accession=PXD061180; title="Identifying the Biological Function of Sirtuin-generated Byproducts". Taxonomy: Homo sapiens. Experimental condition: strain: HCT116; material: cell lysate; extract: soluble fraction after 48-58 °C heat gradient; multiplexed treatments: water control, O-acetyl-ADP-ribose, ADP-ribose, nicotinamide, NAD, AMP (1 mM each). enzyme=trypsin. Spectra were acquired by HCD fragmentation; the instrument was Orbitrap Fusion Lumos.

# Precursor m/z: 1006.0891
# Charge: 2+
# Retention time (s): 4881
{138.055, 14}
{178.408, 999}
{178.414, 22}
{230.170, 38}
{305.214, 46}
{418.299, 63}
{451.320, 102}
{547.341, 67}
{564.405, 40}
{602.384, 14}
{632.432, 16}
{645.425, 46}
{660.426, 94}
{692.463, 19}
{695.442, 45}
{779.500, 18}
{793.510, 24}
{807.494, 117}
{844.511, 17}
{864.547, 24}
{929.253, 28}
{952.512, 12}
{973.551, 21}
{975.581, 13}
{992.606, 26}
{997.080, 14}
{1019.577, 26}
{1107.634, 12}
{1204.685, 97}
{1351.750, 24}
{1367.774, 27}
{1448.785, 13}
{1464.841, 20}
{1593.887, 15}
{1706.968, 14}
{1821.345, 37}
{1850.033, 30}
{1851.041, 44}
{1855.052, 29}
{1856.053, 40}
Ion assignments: 451.320 -> y1 +K(tmtpro), 564.405 -> y2 +L, 692.463 -> y3 +Q, 793.510 -> y4 +T, 864.547 -> y5 +A, 992.606 -> y6 +Q, 1107.634 -> y7 +D, 1204.685 -> y8 +P, 1351.750 -> y9 +F, 1464.841 -> y10 +L, 1593.887 -> y11 +E, 418.299 -> b1 +(tmtpro)-L, 547.341 -> b2 +E, 660.426 -> b3 +L, 807.494 -> b4 +F, 1019.577 -> b6 +PD, 975.581 -> y6-NH3, 632.432 -> a3, 779.500 -> a4, 997.080 -> precursor-H2O++, 305.214 -> tag ion
Shortlist:
  (tmtpro)-LELFPDQATQLK(tmtpro) (very high)
Molecular formula: C80[13C]14H153N17[15N]4O26 | Bond coverage: 11 of 11 | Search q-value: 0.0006 | Organism: Homo sapiens | Precursor neutral mass: 2010.164 Da